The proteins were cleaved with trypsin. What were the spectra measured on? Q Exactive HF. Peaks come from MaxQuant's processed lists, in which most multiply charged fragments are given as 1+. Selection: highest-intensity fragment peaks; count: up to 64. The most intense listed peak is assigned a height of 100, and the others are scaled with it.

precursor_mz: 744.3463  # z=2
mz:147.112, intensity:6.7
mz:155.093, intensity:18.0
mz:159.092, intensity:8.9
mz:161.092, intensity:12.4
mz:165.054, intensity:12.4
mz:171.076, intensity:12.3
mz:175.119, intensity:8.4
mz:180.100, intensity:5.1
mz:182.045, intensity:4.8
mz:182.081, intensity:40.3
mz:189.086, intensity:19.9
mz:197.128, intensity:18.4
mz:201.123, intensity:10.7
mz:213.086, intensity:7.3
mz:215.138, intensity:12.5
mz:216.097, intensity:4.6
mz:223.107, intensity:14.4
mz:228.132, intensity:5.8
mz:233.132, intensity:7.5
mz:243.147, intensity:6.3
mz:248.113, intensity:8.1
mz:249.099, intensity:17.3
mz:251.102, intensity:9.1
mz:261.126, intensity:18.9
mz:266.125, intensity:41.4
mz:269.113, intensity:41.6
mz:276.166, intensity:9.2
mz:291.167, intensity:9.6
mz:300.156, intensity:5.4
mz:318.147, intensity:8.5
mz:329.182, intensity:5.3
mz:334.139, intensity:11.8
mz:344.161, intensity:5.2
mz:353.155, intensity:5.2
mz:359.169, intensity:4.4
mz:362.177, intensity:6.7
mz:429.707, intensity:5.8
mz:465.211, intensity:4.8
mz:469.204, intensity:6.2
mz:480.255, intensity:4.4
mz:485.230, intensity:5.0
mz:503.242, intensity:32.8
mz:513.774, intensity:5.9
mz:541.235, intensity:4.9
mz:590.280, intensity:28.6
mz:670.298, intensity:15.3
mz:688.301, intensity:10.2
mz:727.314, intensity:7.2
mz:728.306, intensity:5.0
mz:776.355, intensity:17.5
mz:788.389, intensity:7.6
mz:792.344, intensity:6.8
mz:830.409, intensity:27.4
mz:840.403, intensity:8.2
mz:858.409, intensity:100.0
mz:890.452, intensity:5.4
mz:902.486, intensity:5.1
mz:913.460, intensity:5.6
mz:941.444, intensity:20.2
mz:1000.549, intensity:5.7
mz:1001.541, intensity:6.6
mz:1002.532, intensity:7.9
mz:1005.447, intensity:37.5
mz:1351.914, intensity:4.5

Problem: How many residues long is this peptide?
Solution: Its length is 13 residues.

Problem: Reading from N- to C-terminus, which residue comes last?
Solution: Tyrosine (Y).

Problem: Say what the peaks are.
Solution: 182.081 y1 +Y, 269.113 y2 +S, 266.125 b2 +HQ, 353.155 b3 +S, 541.235 b5 +TS, 688.301 b6 +F, 858.409 b8 +GL, 429.707 b8++, 1005.447 b9 +M(ox), 251.102 y2-H2O, 248.113 b2-H2O, 249.099 b2-NH3, 670.298 b6-H2O, 727.314 b7-H2O, 728.306 b7-NH3, 840.403 b8-H2O, 941.444 b9-CH4SO, 830.409 a8, 161.092 internal ST-CO, 171.076 internal ST-H2O, 189.086 internal ST, 197.128 internal LT-H2O, 215.138 internal LT, 216.097 internal QS, 233.132 internal LM(ox)-CO, 261.126 internal LM(ox), 318.147 internal GLM(ox), 344.161 internal M(ox)LT-H2O, 362.177 internal M(ox)LT

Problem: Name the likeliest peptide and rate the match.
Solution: HQSTSFGLM(ox)LTSY
How sure: very strong, 99%
Not ruled out: none in contention

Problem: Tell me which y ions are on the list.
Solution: y1 and y2.